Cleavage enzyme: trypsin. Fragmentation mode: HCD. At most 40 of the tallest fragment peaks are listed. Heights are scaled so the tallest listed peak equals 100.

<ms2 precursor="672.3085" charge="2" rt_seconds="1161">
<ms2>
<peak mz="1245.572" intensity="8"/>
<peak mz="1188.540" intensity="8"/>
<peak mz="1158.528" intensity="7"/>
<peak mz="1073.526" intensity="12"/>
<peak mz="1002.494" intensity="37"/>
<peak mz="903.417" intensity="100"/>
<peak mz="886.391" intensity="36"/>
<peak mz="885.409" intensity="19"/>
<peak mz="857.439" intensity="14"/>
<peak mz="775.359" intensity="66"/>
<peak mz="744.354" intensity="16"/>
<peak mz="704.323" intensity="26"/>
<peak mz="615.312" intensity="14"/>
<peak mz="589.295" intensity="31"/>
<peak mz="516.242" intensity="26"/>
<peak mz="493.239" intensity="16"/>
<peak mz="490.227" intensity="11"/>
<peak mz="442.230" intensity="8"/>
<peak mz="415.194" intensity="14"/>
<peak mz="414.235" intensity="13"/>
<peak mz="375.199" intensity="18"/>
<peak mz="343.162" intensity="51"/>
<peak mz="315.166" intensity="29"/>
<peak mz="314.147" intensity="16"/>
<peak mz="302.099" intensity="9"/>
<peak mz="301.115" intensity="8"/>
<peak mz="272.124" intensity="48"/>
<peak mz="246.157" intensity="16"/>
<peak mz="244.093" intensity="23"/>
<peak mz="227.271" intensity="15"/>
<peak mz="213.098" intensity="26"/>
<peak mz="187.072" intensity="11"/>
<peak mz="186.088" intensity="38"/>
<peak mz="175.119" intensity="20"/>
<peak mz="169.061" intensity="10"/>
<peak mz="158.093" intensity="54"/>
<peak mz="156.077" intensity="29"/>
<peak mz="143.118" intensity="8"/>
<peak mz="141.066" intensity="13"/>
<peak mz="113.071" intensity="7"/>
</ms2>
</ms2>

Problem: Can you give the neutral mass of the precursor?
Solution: Neutral mass = 2 × (m/z − 1.00728) = 1342.602 Da.

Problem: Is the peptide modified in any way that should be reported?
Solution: None to report.

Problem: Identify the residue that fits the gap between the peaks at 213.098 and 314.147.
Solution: The residue mass of threonine (T) is 101.048, which matches the gap of 101.049.

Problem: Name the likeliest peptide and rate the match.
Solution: NADGELEVTTTGH (0.99)

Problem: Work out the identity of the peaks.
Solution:
| m/z | ion |
|---|---|
| 158.093 | a2 |
| 186.088 | b2 |
| 156.077 | y1 |
| 516.242 | y5 |
| 213.098 | y2 |
| 244.093 | internal-ADG |
| 744.354 | y7 |
| 314.147 | y3 |
| 857.439 | y8 |
| 615.312 | y6 |
| 415.194 | y4 |
| 169.061 | b2-NH3 |
| 302.099 | internal-DGE |
| 301.115 | b3 |
| 1188.540 | b12 |
| 1158.528 | y11 |

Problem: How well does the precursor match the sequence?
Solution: The calculated m/z equals 672.3073; accordingly, the error equals +1.8 ppm.